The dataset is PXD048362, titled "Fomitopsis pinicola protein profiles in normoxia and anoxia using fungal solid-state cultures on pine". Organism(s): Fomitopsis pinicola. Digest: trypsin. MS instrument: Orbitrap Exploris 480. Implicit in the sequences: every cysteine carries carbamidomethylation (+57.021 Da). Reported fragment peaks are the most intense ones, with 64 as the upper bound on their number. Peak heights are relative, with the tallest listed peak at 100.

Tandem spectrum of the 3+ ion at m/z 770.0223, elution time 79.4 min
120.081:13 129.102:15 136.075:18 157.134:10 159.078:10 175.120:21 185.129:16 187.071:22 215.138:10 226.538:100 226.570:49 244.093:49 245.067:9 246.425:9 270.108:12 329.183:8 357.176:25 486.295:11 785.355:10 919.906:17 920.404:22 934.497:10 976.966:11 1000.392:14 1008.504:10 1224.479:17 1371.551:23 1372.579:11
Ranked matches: {"DAGLLGPDVVFSHCNCLYDR": "90%"}
Mods: only the fixed ones
Elemental formula: C99H150N28O32S2
Precursor mass error: +1.7 ppm
Explained intensity: 51%
Observed mass: 2307.045 Da
Order not shown by the fragments: D1-A2, G6-D8, S12-H13, C14-D19
Ion assignments:
- b3, 244.093
- b4, 357.176
- y10, 1371.551
- b2, 187.071
- y15(2+)+i, 920.404
- y1, 175.120
- imm Y, 136.075
- y15(2+), 919.906
- y9, 1224.479
- y7, 1000.392
- imm F, 120.081
- GPD internal, 270.108
- a2, 159.078
- y12(2+), 785.355
- a4, 329.183